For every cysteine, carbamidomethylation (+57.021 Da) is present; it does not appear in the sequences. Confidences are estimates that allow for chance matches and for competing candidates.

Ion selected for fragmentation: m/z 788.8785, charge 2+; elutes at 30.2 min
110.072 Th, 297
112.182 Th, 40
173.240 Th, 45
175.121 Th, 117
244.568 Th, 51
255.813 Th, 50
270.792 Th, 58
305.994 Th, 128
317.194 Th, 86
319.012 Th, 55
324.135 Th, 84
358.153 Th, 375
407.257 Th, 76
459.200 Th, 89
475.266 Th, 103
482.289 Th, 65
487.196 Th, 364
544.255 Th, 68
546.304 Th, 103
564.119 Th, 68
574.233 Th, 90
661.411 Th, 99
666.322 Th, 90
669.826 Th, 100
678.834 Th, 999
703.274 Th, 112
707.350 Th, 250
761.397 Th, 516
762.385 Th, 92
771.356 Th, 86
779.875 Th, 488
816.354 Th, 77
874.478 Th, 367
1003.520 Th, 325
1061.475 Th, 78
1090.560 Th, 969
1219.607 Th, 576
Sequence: YGHESELSQASAAAR
Match probability: 99%
PTMs: none
Elemental formula: C65H101N21O25
Intensity explained: 85%
Protein match: RNA-binding protein 4 (RBM4, Q9BWF3)
Position in protein: 327-341
Protein's organism: Homo sapiens
Neutral mass: 1575.742 Da
Order not fixed by the main ion series: S8-Q9, S11-A12
Ion assignments: 110.072 = imm H | 175.121 = y1 | 317.194 = y3 | 324.135 = internal GHE | 358.153 = b3 | 459.200 = a4 | 475.266 = y5 | 487.196 = b4 | 546.304 = y6 | 574.233 = b5 | 669.826 = y13-H2O++ | 678.834 = y13++ | 703.274 = b6 | 707.350 = y14++ | 761.397 = y8 | 779.875 = prec-H2O++ | 816.354 = b7 | 874.478 = y9 | 1003.520 = y10 | 1090.560 = y11 | 1219.607 = y12

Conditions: Sampled organism(s): Homo sapiens. Which fragmentation method? HCD.